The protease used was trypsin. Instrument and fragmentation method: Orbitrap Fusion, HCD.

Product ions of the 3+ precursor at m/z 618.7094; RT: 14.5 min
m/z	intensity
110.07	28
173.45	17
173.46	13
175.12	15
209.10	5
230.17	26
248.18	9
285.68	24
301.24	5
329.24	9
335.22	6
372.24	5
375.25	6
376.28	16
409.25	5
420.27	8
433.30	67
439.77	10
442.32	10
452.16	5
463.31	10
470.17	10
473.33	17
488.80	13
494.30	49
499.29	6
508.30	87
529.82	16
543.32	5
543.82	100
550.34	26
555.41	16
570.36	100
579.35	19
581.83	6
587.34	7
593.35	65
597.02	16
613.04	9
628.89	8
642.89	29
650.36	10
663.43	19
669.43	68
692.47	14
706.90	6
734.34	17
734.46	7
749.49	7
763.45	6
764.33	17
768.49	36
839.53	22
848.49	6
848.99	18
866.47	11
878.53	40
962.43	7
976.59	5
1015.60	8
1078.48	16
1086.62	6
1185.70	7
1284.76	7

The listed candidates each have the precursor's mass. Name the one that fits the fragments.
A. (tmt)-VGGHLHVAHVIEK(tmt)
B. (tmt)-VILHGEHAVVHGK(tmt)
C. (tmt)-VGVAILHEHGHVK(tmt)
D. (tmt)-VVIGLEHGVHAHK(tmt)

Final answer: B, (tmt)-VILHGEHAVVHGK(tmt). Matched b and y ions stand at 3 for A, 30 for B, 7 for C and 3 for D.

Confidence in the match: firm, 99%
Peaks accounted for:
mz,ion
376.28,y1 +K(tmt)
433.30,y2 +G
570.36,y3 +H
285.68,y3^2
669.43,y4 +V
335.22,y4^2
768.49,y5 +V
839.53,y6 +A
420.27,y6^2
976.59,y7 +H
488.80,y7^2
581.83,y9^2 +GE
650.36,y10^2 +H
706.90,y11^2 +L
763.45,y12^2 +I
329.24,b1 +(tmt)-V
442.32,b2 +I
555.41,b3 +L
692.47,b4 +H
749.49,b5 +G
375.25,b5^2
878.53,b6 +E
439.77,b6^2
508.30,b7^2 +H
1086.62,b8 +A
543.82,b8^2
1185.70,b9 +V
593.35,b9^2
1284.76,b10 +V
642.89,b10^2
499.29,b7-H2O^2
301.24,a1
209.10,internal HA
110.07,H immonium
230.17,whole tag